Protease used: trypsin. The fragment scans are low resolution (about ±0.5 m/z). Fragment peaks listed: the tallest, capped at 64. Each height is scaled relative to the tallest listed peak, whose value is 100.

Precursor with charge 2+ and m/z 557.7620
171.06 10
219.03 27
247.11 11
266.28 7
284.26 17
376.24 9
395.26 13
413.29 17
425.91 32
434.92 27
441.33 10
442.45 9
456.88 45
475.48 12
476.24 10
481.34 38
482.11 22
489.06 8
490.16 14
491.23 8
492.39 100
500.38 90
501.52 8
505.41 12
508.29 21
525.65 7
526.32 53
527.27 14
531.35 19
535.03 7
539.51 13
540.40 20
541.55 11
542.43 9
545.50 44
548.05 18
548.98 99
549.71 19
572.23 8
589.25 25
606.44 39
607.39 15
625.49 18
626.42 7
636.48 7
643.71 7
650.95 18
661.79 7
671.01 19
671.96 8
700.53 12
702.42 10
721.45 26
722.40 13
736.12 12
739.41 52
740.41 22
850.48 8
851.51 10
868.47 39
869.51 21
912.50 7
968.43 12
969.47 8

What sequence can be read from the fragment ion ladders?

The uncharged mass of the precursor at m/z 557.7620 (2+) is 1113.509 Da.

From a start of water plus a proton (19.018), the y ions read from the C-terminal end:
y2 284.26: +265.24 = a gap that fits H + K/Q (order open)
y3 413.29: +129.03 = E
y4 526.32: +113.03 = L/I
y5 625.49: +99.17 = V
y6 739.41: +113.92 = N
y7 868.47: +129.06 = E
The gap from the last y ion to the whole peptide (MH+) is 246.05, which corresponds to a gap that fits D + M, or F + V, or M(+15.99) + V (order open)

Take a proton (1.007) as the start and read the b series from the N-terminus:
b2 247.11: +246.10 = a gap that fits D + M, or F + V, or M(+15.99) + V (order open)
b3 376.24: +129.13 = E
b4 490.16: +113.92 = N
b5 589.25: +99.09 = V
b6 702.42: +113.17 = L/I
b8 968.43: +266.01 = a gap that fits E + H (order open)
How far from the last b ion to MH+ minus water? 128.08 = K/Q

Across the two ladders, b 968.43 to the complement of y 284.26: 137.17 = H

So far the sequence reads <246.10>ENVLEH(K/Q), with masses in place of the unread parts. L stands for leucine or isoleucine, which have the same mass.

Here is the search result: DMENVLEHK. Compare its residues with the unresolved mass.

DM weighs 246.067, for the gap of 246.10.
The whole peptide comes to 1113.512 Da, against 1113.509 measured.

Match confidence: 0.99
Assigned peaks: {"a2": 219.03, "b2": 247.11, "y2-H2O": 266.28, "y2": 284.26, "b3": 376.24, "y3-H2O": 395.26, "y3": 413.29, "y7++": 434.92, "b4": 490.16, "y8++": 500.38, "y4-H2O": 508.29, "y4": 526.32, "y4 isotope": 527.27, "precursor-H2O++": 548.98, "b5-NH3": 572.23, "b5": 589.25, "y5": 625.49, "y5 isotope": 626.42, "b6": 702.42, "y6-H2O": 721.45, "y6-H2O isotope": 722.40, "y6": 739.41, "y6 isotope": 740.41, "y7-H2O": 850.48, "y7": 868.47, "y7 isotope": 869.51, "b8": 968.43, "b8 isotope": 969.47}